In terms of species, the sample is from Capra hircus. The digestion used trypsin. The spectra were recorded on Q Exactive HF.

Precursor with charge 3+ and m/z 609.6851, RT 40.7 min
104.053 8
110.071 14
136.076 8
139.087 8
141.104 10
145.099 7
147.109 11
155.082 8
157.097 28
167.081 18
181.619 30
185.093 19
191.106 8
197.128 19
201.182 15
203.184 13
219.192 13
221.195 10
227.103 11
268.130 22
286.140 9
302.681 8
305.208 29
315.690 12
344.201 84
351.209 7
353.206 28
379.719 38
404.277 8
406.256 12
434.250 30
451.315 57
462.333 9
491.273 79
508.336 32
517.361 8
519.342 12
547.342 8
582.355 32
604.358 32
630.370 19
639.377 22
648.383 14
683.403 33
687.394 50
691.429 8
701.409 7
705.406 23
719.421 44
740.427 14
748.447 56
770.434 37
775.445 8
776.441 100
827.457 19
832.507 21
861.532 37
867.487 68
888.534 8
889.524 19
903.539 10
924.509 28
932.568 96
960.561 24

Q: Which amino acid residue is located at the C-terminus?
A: Lysine, i.e. K.

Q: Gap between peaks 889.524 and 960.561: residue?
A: The interval measures 71.037 and matches alanine (A), residue mass 71.037.

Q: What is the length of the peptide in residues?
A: Its length is 11 residues.

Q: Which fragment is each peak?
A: 104.053 immonium M, 268.130 int. PST-H2O, 286.140 int. PST, 305.208 intact tag, 434.250 y5²⁺, 451.315 y1, 491.273 b1, 582.355 y2, 604.358 b2, 683.403 y3, 687.394 b3-H2O, 705.406 b3, 748.447 a4, 770.434 y4, 776.441 b4, 861.532 a5, 867.487 y5, 889.524 b5, 932.568 a6, 960.561 b6

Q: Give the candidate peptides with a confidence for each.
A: (+304.21)-E(+57.02)ITALAPSTMK(+304.21) (prob. 0.90)

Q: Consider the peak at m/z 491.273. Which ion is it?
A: Ion b1 is the peak at m/z 491.273: the first residue (E), charge 1+.